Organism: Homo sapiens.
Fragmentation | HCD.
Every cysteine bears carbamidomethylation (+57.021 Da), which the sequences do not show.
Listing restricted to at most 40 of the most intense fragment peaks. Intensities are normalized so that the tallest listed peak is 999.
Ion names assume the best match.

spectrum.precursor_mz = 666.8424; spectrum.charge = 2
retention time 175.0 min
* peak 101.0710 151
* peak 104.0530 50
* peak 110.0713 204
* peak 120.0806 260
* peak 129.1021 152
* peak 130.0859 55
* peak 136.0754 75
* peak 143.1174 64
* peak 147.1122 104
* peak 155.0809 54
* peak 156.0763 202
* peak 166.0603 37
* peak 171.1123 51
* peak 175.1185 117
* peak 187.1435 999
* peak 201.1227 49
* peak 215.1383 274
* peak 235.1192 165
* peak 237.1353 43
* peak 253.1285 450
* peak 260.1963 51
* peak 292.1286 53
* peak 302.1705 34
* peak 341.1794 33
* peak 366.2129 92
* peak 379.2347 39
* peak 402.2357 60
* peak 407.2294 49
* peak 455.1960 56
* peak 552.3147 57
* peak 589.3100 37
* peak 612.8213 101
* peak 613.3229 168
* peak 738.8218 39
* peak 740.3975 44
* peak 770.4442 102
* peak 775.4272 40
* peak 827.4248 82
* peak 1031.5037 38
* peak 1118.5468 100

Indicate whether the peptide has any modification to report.
Modifications to report: none.

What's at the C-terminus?
Histidine [H].

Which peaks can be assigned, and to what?
156.0763 -> y1 +H; 253.1285 -> y2 +P; 366.2129 -> y3 +L; 552.3147 -> y5 +SV; 740.3975 -> y7 +ST; 827.4248 -> y8 +S; 1118.5468 -> y11 +SGF; 215.1383 -> b2 +TL; 302.1705 -> b3 +S; 235.1192 -> y2-H2O; 341.1794 -> b4-H2O; 187.1435 -> a2; 201.1227 -> LS internal; 292.1286 -> SGF internal; 110.0713 -> immonium H; 120.0806 -> immonium F

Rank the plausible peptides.
TLSGFSSTSVLPH (high)

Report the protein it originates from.
U4/U6 small nuclear ribonucleoprotein Prp31 (PRPF31, Q8WWY3), residues 258 to 270.

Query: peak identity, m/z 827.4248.
The identity of the m/z 827.4248 peak is y8: the last 8 residues (SSTSVLPH), charge 1+.